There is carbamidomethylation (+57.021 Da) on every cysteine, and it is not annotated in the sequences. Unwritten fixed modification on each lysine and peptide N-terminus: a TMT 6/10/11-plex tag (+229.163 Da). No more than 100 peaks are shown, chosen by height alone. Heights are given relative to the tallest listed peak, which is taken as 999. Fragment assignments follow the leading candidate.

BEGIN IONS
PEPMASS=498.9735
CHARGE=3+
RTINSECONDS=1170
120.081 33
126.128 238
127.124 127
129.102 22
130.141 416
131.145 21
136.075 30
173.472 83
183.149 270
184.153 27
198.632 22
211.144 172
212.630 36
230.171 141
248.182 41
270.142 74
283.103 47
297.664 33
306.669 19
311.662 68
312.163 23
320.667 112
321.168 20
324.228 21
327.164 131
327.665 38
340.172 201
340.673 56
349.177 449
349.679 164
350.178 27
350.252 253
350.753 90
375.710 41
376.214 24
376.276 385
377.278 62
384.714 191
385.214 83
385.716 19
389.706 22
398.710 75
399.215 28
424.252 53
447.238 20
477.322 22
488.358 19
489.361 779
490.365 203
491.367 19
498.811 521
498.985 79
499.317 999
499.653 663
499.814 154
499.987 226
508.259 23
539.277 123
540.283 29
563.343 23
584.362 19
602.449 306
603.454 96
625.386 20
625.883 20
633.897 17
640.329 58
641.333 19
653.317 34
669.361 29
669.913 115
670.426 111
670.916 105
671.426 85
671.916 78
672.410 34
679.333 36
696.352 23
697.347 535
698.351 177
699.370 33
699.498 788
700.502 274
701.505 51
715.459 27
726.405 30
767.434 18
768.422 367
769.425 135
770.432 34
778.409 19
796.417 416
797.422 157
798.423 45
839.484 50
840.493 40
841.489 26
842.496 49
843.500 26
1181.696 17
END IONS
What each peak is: 376.276 is y1 +K, 489.361 is y2 +L, 602.449 is y3 +L, 699.498 is y4 +P, 350.252 is y4^2, 424.252 is b2 +GH, 212.630 is b2^2, 539.277 is b3 +D, 270.142 is b3^2, 640.329 is b4 +T, 320.667 is b4^2, 697.347 is b5 +G, 349.177 is b5^2, 796.417 is b6 +V, 398.710 is b6^2, 447.238 is b7^2 +P, 311.662 is b4-H2O^2, 679.333 is b5-H2O, 340.172 is b5-H2O^2, 778.409 is b6-H2O, 389.706 is b6-H2O^2, 768.422 is a6, 183.149 is int. PL-CO, 211.144 is int. PL, 324.228 is int. PLL, 230.171 is intact tag, 126.128 is reporter, 127.124 is reporter, 130.141 is reporter, 131.145 is reporter, 184.153 is int. PL-CO+i, 312.163 is b4-H2O^2+i, 321.168 is b4^2+i, 340.673 is b5-H2O^2+i, 349.679 is b5^2+i, 350.178 is b5^2+2i, 350.753 is y4^2+i, 377.278 is y1+i, 399.215 is b6^2+i, 490.365 is y2+i, 491.367 is y2+2i, 540.283 is b3+i, 603.454 is y3+i, 641.333 is b4+i, 698.351 is b5+i, 700.502 is y4+i, 701.505 is y4+2i, 769.425 is a6+i, 770.432 is a6+2i, 797.422 is b6+i, 798.423 is b6+2i
Call: GHDTGVPLLK (secure)
Modifications: only the fixed ones; Monoisotopic mass: 1493.8972 Da; Mass error: +1.0 ppm; Bond coverage: 8 of 9; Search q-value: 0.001; Order taken from the database: G1-H2

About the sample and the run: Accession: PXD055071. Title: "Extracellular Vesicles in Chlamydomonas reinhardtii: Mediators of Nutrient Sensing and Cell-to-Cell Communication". This one is from Chlamydomonas reinhardtii. Sample conditions: material: extracellular vesicles from culture medium. For digestion, trypsin was used. Data were collected with HCD fragmentation on Orbitrap Fusion.